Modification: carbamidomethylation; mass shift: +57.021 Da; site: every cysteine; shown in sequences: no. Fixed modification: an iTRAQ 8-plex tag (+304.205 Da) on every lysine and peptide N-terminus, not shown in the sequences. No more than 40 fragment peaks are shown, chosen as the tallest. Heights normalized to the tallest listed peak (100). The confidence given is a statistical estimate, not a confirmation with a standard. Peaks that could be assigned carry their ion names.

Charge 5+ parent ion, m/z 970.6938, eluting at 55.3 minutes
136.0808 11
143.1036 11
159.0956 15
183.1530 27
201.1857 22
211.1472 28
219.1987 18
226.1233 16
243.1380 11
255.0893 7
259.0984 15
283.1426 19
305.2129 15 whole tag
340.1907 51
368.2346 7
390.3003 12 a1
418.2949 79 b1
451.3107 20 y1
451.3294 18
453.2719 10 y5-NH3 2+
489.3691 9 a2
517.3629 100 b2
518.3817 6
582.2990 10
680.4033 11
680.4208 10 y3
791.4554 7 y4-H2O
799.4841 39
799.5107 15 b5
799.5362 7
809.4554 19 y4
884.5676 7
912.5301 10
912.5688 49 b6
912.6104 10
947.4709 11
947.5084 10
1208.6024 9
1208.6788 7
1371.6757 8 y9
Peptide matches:
  IVPQGIPLEIEFSDENPLECASSSEWM(ox)VYGDNIETQK - 0.60

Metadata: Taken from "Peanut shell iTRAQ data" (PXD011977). Material from Arachis hypogaea was analysed. Protease: trypsin. For these measurements the instrument was TripleTOF 5600.